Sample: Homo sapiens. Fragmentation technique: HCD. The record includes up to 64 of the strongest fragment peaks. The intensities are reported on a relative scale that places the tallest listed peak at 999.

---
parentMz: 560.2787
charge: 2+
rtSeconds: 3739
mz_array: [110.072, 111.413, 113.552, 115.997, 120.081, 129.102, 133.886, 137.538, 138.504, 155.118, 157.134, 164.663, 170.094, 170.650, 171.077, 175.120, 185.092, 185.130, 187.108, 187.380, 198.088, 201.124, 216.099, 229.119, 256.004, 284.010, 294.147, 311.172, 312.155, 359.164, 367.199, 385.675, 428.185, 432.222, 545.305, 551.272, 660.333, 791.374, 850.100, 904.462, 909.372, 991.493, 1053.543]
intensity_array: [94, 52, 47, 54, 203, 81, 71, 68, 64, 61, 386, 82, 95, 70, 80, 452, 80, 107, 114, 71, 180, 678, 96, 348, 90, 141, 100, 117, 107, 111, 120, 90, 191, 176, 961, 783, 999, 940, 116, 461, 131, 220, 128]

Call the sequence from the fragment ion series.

The precursor is at m/z 560.2787, its charge is 2+, and its neutral mass is 1118.543 Da.

y ladder from the C-terminus, baseline water + proton = 19.018:
y1 175.120: +156.102 = R
y3 432.222: +257.102 = maybe A + W, or C(+57.02) + P, or E + Q; order not shown
y4 545.305: +113.083 = L/I
y5 660.333: +115.028 = D
y6 791.374: +131.041 = M
y7 904.462: +113.088 = L/I
y8 991.493: +87.031 = S
Mass difference, last y ion to MH+: 128.06 = Q

Putting the steps together: QSLMDL{257.102}R. This is not a full sequence. Mass does not tell L from I, so L stands for either.

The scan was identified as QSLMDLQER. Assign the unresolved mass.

Gap 257.102 -> QE (257.101)
The whole peptide comes to 1118.539 Da, against 1118.543 measured.

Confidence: confident
Annotation: 175.12 y1 | 198.09 b2-H2O | 201.12 SL internal | 216.10 b2 | 229.12 DL internal | 311.17 b3-H2O | 312.16 b3-NH3 | 432.22 y3 | 545.31 y4 | 551.27 parent-H2O²⁺ | 660.33 y5 | 791.37 y6 | 904.46 y7 | 991.49 y8